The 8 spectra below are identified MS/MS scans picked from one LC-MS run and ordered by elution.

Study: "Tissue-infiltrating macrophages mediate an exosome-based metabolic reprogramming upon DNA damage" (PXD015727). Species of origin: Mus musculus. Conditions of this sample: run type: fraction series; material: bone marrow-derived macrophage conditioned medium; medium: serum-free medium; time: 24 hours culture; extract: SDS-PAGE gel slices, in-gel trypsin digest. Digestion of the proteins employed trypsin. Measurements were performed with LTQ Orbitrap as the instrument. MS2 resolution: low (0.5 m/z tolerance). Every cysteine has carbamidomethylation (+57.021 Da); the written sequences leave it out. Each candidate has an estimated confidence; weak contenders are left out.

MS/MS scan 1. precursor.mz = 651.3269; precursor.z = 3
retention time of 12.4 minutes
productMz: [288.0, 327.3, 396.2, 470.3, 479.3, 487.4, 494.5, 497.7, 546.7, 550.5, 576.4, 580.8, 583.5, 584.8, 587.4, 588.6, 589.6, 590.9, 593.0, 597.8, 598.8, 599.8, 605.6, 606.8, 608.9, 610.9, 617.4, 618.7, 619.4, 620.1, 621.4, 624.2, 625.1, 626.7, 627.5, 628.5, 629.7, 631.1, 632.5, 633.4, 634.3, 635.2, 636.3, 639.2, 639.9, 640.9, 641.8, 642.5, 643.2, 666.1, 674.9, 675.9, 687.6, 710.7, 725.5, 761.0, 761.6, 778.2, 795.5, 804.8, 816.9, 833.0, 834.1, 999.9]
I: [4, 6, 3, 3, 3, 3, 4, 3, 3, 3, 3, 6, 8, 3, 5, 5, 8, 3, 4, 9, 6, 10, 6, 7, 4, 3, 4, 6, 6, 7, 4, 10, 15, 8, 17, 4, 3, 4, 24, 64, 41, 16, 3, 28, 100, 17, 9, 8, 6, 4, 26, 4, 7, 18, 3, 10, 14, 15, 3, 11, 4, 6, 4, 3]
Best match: EGTGSTATSSGSAGGAVGKGKGK
P(correct): 0.90
Fragment annotation: 639.9 [b16²⁺], 674.9 [y16²⁺], 710.7 [y17²⁺], 804.8 [y19²⁺], 624.2 [y15²⁺], 761.0 [y18²⁺], 589.6 [y21³⁺], 580.8 [y14²⁺], 833.0 [y20²⁺], 288.0 [b3]

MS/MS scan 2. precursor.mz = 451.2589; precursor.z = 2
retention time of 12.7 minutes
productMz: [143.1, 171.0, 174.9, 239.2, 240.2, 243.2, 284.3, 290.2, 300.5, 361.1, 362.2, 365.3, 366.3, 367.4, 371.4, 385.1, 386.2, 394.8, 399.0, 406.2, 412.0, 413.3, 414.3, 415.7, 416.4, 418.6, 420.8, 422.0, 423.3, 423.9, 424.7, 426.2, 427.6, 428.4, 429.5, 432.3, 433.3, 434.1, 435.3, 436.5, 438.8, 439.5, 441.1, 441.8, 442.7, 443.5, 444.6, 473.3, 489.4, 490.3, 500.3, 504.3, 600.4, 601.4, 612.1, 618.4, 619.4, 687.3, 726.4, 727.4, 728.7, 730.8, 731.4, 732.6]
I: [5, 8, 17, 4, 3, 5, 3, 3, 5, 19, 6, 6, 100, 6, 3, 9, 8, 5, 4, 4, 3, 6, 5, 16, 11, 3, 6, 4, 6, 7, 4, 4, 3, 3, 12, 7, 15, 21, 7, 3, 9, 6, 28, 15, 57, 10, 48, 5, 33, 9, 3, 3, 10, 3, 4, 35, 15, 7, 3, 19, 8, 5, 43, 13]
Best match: AVIEKADR
P(correct): 0.99
Fragment annotation: 366.3 [y6²⁺], 442.7 [precursor-H2O²⁺], 731.4 [y6], 618.4 [y5], 489.4 [y4], 727.4 [b7], 361.1 [y3], 174.9 [y1], 415.7 [y7²⁺], 619.4 [y5 13C], 732.6 [y6 13C], 600.4 [y5-H2O], 490.3 [y4 13C], 171.0 [b2], 413.3 [b4], 362.2 [y3 13C], 143.1 [a2], 284.3 [b3], 290.2 [y2]

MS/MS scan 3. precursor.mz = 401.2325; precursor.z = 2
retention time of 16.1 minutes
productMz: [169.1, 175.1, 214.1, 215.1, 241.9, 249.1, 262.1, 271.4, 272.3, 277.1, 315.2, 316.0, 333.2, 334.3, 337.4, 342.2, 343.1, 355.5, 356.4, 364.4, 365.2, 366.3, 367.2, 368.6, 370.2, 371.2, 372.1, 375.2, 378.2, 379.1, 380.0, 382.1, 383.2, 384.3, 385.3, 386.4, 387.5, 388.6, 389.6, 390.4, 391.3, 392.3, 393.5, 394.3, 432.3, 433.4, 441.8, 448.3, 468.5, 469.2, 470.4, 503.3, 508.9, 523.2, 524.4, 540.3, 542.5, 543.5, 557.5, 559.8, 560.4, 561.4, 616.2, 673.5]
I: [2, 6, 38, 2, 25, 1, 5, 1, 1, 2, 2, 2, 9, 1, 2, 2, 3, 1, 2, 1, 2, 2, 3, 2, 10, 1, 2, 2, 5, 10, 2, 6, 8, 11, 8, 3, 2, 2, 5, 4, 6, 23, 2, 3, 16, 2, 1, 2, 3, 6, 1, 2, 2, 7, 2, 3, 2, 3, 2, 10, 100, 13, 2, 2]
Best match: QILNASR
P(correct): 0.95
Fragment annotation: 560.4 [y5], 214.1 [a2], 241.9 [b2], 392.3 [precursor-H2O²⁺], 561.4 [y5 13C], 333.2 [y3], 523.2 [b5-NH3], 175.1 [y1], 469.2 [b4], 262.1 [y2], 540.3 [b5], 470.4 [b4 13C]

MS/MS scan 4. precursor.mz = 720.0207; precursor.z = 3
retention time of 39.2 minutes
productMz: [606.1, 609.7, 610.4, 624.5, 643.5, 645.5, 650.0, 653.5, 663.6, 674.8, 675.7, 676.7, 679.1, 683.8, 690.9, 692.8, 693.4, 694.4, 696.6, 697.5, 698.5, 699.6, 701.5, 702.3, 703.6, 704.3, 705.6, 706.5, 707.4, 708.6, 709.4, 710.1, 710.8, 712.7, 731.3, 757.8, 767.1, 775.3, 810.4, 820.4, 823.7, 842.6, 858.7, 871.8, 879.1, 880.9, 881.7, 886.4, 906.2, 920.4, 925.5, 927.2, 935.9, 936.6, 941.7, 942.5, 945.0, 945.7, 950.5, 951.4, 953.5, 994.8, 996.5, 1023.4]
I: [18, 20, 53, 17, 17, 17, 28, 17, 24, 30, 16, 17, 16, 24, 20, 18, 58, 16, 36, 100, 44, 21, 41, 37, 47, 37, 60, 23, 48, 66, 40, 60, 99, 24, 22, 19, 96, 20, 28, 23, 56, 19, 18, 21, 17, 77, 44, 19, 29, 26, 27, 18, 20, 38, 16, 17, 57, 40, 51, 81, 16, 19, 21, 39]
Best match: LGVQDLFSSSKADLSGM[Oxidation]SGSR
P(correct): 0.99
Fragment annotation: 697.5 [y7], 767.1 [y15²⁺], 880.9 [y17²⁺], 693.4 [y14²⁺], 945.0 [y18²⁺], 823.7 [y16²⁺], 610.4 [y6], 698.5 [y7 13C], 1023.4 [y20²⁺], 674.8 [b13²⁺], 650.0 [y13²⁺], 810.4 [y8], 925.5 [y9], 920.4 [b18²⁺], 996.5 [y10], 994.8 [y19²⁺]

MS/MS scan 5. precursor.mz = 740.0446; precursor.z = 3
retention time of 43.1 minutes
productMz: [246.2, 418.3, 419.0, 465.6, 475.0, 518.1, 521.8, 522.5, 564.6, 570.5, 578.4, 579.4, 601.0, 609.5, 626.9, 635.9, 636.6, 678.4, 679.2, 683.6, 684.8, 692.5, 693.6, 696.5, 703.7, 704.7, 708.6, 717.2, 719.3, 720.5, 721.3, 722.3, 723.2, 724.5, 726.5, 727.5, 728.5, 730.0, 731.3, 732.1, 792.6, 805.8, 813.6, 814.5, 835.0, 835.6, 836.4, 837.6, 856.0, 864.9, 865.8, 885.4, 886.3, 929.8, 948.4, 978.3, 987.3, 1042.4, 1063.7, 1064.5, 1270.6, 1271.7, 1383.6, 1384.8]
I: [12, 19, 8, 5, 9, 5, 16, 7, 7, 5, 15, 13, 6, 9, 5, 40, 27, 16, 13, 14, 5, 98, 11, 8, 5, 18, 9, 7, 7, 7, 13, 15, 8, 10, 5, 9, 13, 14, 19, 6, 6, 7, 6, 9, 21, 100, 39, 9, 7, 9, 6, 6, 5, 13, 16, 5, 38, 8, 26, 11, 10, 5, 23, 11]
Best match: LPGRVAFGEDIDLPETFDAR
P(correct): 0.90
Fragment annotation: 835.6 [y7], 692.5 [b13²⁺], 635.9 [b12²⁺], 987.3 [b18²⁺], 1063.7 [y9], 1383.6 [b13], 418.3 [y7²⁺], 948.4 [y8], 521.8 [b10²⁺], 578.4 [b11²⁺], 929.8 [b17²⁺], 721.3 [y6-NH3], 246.2 [y2], 1064.5 [y9 13C], 1384.8 [b13 13C], 1270.6 [b12], 724.5 [b7-NH3], 475.0 [y8²⁺], 1042.4 [b10], 805.8 [b15²⁺], 856.0 [b16²⁺], 1271.7 [b12 13C], 626.9 [b12-H2O²⁺]

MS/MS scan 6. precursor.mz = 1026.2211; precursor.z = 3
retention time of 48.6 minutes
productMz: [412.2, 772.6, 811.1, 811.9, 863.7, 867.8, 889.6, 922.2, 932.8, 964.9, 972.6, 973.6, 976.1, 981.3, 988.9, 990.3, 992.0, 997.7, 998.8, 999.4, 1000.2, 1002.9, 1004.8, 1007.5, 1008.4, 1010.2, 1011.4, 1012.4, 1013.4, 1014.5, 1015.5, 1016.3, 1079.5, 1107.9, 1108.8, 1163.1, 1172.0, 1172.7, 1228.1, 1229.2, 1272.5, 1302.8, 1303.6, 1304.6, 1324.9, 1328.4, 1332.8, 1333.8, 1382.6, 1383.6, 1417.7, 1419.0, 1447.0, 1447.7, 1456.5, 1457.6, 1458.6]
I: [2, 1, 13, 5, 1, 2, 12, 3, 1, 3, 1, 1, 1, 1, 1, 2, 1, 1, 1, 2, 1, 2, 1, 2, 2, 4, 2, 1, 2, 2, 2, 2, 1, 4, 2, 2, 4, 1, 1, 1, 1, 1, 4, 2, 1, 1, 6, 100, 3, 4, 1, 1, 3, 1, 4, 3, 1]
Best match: AIGAVPLIQGEYMIPCEKVSSLPTVYLK
P(correct): 0.90
Fragment annotation: 811.1 [y14²⁺], 889.6 [y23³⁺], 1172.0 [y20²⁺], 1107.9 [y19²⁺], 1447.0 [y26²⁺], 964.9 [y26³⁺], 1382.6 [y24²⁺], 867.8 [y15²⁺], 412.2 [b5]

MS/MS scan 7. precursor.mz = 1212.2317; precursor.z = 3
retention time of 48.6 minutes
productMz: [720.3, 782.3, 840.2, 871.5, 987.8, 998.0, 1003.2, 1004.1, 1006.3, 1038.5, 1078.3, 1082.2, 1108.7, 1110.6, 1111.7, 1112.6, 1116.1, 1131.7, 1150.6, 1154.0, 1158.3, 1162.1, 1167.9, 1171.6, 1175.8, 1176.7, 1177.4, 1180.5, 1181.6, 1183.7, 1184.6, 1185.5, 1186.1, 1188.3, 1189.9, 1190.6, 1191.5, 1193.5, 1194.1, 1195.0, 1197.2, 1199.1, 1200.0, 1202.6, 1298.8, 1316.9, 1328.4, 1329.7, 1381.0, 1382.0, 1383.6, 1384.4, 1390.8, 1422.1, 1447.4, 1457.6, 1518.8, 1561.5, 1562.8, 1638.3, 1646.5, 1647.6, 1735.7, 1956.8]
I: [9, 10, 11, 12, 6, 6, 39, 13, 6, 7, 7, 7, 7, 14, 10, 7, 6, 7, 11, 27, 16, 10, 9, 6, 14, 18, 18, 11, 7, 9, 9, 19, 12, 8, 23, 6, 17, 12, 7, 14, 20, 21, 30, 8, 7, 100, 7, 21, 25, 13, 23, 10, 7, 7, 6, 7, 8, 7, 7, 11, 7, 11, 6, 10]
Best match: GWVPASYLEPLDSPDEAEDPDPNYAGEPYVTIK
P(correct): 0.90
Fragment annotation: 1316.9 [y24²⁺], 1003.2 [b9], 1154.0 [y21²⁺], 1381.0 [y25²⁺], 1329.7 [b24²⁺], 1191.5 [b22²⁺], 1110.6 [y20²⁺], 1004.1 [b9 13C], 840.2 [y15²⁺], 1956.8 [b18], 782.3 [y14²⁺], 720.3 [y6], 1202.6 [y22-H2O²⁺], 1562.8 [y28²⁺], 1735.7 [b32-H2O²⁺]

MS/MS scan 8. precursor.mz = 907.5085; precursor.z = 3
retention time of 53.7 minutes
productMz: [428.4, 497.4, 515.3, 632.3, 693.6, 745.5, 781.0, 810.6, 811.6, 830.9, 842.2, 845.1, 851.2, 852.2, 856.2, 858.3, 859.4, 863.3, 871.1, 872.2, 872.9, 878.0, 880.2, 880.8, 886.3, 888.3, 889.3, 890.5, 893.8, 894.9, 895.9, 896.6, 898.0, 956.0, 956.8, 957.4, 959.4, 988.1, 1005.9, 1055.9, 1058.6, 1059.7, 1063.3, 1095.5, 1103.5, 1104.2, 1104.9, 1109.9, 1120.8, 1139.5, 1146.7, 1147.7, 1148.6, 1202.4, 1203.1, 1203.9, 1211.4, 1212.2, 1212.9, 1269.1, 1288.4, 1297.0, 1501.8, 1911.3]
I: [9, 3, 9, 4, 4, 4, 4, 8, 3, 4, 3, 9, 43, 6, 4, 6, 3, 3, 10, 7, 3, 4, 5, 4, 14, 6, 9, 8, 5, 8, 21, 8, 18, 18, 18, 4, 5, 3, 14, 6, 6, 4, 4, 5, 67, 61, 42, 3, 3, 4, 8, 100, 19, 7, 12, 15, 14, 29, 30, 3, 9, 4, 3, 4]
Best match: GLKESPVVPLAESELLAEILEEARK
P(correct): 0.90
Fragment annotation: 1103.5 [y20²⁺], 851.2 [y15²⁺], 956.0 [y17²⁺], 1211.4 [y22²⁺], 1005.9 [y18²⁺], 1203.1 [y22-H2O²⁺ or y22-NH3²⁺], 428.4 [b4], 515.3 [b5], 810.6 [b8], 1058.6 [y9], 632.3 [y5], 1059.7 [y9 13C], 745.5 [y6], 1109.9 [b21²⁺], 811.6 [b8 13C]